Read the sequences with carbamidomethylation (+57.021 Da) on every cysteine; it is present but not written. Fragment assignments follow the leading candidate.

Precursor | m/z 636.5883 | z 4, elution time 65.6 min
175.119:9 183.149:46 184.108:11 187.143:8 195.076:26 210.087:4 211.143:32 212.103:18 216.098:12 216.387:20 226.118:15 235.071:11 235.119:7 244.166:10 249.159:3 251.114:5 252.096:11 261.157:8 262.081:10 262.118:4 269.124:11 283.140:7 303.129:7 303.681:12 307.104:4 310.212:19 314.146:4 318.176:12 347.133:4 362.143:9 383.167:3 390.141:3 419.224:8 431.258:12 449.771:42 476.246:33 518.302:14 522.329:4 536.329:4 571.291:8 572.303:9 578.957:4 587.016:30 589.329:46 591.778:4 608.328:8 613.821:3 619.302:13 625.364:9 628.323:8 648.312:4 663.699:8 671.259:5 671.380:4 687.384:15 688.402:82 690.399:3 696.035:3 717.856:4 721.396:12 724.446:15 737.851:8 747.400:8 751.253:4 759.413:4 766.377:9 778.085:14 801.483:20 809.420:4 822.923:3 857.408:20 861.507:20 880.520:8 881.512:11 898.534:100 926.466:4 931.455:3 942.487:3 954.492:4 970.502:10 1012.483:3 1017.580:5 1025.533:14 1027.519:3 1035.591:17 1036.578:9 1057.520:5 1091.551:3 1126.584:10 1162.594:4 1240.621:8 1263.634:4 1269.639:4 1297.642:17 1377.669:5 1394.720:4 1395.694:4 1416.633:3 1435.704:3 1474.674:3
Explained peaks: 898.534 y9+; 688.402 y7+; 589.329 y6+; 183.149 internal PI-CO; 449.771 y9++; 476.246 y5+; 211.143 internal PI; 587.016 y16+++; 195.076 b2-NH3+; 801.483 y8+; 310.212 internal PIV; 212.103 b2+; 1035.591 y10+; 687.384 y19+++; 518.302 y10++; 778.085 y22+++; 1025.533 b19-H2O++; 216.098 internal NT; 318.176 y3+; 269.124 b3+; 252.096 b3-NH3+; 184.108 a2+; 881.512 y9-NH3+; 625.364 y17+++; 572.303 y6-NH3+; 880.520 y9-H2O+; 663.699 y18+++; 419.224 y4+; 261.157 y2+; 235.119 internal HP; 251.114 b3-H2O+; 1017.580 y10-H2O+; 671.380 y7-NH3+; 591.778 b11++; 383.167 b4+
Ranking:
  NPGNTADDLRQNLVHPIVLGTGNK - 99%
PTMs: none | Elemental formula: C108H179N35O36 | Theoretical neutral mass: 2542.3252 Da | Share of listed intensity explained: 61% | Backbone bonds with an ion: 17 of 23 | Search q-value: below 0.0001 | Measured neutral mass: 2542.324 Da | Residues whose order the peaks leave open: N1-P2, L9-Q11, N12-V14, N23-K24

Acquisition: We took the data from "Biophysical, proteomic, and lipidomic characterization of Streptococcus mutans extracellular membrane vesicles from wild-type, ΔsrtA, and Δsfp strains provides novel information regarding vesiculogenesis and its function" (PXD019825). Organism: Streptococcus mutans serotype C. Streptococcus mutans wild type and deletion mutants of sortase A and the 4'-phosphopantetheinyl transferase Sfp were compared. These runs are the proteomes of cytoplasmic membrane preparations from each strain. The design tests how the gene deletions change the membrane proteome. Conditions of this sample: material: cytoplasmic membrane; medium: Terleckyj defined medium; genotype: wild type. Protease: trypsin. Acquisition was done on Q Exactive HF.